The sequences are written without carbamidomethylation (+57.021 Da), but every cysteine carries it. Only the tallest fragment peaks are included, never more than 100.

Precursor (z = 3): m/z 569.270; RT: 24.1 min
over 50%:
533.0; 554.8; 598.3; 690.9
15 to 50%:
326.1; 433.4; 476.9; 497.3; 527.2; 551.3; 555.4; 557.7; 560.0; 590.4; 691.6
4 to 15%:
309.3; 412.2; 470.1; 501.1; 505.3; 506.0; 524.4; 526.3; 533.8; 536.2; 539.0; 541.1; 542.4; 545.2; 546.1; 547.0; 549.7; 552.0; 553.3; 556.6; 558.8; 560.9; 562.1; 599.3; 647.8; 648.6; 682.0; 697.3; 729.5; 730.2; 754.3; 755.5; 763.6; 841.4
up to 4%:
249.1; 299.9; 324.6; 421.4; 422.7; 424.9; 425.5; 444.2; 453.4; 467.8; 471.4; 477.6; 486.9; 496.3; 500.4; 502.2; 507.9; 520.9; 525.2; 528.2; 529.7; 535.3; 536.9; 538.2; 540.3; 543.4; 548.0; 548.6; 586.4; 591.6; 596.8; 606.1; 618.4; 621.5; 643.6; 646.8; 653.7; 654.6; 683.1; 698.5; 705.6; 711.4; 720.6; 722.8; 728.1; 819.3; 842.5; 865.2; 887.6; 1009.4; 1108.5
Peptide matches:
1) YR(+6.02)PPQGCSGVADCAR(+6.02), very high, 99%
Mods: a heavy SILAC label on R2 and a heavy SILAC label on R15 | Elemental formula: C56[13C]12H108N24O23S2 | Share of listed intensity explained: 46% | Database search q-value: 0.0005 | Organism: Mus musculus | Residues the ladder does not order: Y1-R2, P3-Q5, G6-C7, C13-R15
Annotation: 326.1: b2 | 433.4: b7(2+) | 476.9: b8(2+) | 505.3: b9(2+) | 527.2: y4 | 528.2: y4 isotope | 529.7: y10(2+) | 554.8: b10(2+) | 590.4: b11(2+) | 598.3: y5 | 599.3: y5 isotope | 647.8: b12(2+) | 690.9: y13(2+) | 697.3: y6 | 698.5: y6 isotope | 754.3: y7 | 755.5: y7 isotope | 841.4: y8 | 842.5: y8 isotope | 1009.4: b9 | 1108.5: b10

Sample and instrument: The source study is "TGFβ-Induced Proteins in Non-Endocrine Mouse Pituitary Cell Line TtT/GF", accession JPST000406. In terms of species, the sample is from Mus musculus. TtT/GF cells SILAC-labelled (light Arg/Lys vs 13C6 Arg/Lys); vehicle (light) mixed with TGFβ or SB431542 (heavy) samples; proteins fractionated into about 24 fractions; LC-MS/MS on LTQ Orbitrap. The sample: strain: TtT/GF; material: cultured cells; silac mix: vehicle (light) and TGFβ (heavy); fraction: fraction 20. Proteolytic enzyme: trypsin. Acquired on LTQ Orbitrap. Fragment m/z values are accurate only to about 0.5.